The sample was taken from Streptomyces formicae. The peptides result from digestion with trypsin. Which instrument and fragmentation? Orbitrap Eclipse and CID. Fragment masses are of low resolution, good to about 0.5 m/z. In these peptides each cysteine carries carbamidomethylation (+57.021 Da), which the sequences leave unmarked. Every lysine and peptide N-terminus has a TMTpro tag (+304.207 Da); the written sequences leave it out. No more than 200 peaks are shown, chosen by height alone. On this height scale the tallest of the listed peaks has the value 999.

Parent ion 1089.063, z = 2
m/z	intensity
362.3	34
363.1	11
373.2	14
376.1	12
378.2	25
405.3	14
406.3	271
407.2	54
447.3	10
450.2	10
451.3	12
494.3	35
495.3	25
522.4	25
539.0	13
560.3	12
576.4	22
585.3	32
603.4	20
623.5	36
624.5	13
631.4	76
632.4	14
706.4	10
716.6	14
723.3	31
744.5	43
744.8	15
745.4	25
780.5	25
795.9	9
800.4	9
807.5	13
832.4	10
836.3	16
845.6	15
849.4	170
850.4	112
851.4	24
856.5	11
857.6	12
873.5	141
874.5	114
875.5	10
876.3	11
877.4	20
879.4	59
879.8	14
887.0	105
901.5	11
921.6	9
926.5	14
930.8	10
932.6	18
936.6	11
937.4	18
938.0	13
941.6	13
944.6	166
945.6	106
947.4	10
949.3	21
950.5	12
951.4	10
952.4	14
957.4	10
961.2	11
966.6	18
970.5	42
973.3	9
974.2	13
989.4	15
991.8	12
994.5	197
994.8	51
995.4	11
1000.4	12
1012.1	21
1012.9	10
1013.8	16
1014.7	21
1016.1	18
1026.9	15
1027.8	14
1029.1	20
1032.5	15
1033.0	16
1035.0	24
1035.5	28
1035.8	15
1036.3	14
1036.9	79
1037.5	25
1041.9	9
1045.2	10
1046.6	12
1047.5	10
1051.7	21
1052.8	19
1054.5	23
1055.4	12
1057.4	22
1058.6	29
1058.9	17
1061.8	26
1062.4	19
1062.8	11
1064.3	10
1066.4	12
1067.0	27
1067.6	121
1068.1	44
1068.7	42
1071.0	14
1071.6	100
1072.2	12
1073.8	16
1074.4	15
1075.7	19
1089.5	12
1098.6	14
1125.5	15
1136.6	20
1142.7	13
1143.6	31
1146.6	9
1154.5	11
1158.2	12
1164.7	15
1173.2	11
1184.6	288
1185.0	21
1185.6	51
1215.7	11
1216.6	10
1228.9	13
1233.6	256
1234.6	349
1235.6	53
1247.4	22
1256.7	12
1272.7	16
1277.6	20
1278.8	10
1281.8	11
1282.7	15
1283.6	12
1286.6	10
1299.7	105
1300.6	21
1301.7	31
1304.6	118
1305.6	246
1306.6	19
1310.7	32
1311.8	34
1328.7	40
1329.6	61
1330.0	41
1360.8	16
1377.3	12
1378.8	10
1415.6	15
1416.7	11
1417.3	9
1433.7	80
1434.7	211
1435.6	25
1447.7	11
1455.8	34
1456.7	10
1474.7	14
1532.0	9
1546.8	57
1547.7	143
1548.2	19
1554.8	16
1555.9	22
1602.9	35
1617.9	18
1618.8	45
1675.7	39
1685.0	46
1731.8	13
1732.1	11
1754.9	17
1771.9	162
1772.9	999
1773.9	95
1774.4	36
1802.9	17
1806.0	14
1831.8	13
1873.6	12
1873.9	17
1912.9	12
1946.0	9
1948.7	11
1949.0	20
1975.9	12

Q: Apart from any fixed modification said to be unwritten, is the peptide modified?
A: No, there is none to report.

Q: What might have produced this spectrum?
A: {"TPGAIEAPTWPEEFATR": "99%"}

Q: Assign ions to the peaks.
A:
  494.3 y4
  623.5 y5
  849.4 y7
  1035.5 y8
  1136.6 y9
  1233.6 y10
  1304.6 y11
  1433.7 y12
  1546.8 y13
  1771.9 y16
  406.3 b1
  631.4 b4
  744.5 b5
  873.5 b6
  944.6 b7
  1328.7 b10
  1310.7 b10-H2O
  378.2 a1
  407.2 b1 isotope
  624.5 y5 isotope
  632.4 b4 isotope
  850.4 y7 isotope
  945.6 b7 isotope

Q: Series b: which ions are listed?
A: b1, b4, b5, b6, b7 and b10.

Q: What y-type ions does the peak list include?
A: y4, y5, y7, y8, y9, y10, y11, y12, y13 and y16.